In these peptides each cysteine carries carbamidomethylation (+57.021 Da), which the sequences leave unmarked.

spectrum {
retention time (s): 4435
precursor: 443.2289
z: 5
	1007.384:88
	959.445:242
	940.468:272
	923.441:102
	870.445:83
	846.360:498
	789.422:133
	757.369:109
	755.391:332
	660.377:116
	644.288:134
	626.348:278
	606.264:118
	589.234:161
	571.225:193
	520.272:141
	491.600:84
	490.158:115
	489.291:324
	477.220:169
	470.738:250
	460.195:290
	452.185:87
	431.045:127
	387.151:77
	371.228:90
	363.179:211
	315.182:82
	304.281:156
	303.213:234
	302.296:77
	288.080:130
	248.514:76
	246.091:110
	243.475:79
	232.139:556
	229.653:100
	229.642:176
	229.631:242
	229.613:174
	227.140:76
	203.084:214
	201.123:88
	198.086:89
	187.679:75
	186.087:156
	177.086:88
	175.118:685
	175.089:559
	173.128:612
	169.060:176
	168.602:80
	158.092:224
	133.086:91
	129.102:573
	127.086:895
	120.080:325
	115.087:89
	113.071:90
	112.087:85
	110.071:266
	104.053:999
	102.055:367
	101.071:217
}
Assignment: AMDDGVKELLTVGQEHWKR
Probability: 99%
PTMs: none
Elemental formula: C96H154N28O30S
Calculated monoisotopic mass: 2211.1106 Da
Error: -1.1 ppm
Intensity explained: 55%
Residues the ladder does not order: A1-M2, D3-G5, V6-E8, L10-T11, G13-Q14
Explained peaks:
* 175.118 = y1 +R
* 303.213 = y2 +K
* 489.291 = y3 +W
* 626.348 = y4 +H
* 755.391 = y5 +E
* 940.468 = y7 +GQ
* 470.738 = y7 2+
* 520.272 = y8 2+ +V
* 203.084 = b2 +AM
* 490.158 = b5 +DDG
* 846.360 = b8 +VKE
* 959.445 = b9 +L
* 158.092 = y1-NH3
* 923.441 = y7-NH3
* 175.089 = a2
* 173.128 = TV-CO internal
* 186.087 = GQ internal
* 201.123 = TV internal
* 288.080 = DDG internal
* 315.182 = WK internal
* 371.228 = KEL internal
* 387.151 = DDGV internal
* 452.185 = GQEH internal
* 101.071 = Q immonium
* 102.055 = E immonium
* 104.053 = M immonium
* 110.071 = H immonium
* 112.087 = R-NH3 immonium

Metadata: The sample under study is from Homo sapiens. Sample details: strain: HEK293T; material: cells, streptavidin pull-down of biotinylated proteins; treatment: biotin; dose: 500 µM biotin; time: 3 h biotin labelling; medium: DMEM with 10% fetal bovine serum. Enzyme used for proteolysis: trypsin. Mass spectrometer LTQ Orbitrap Velos, fragmentation HCD.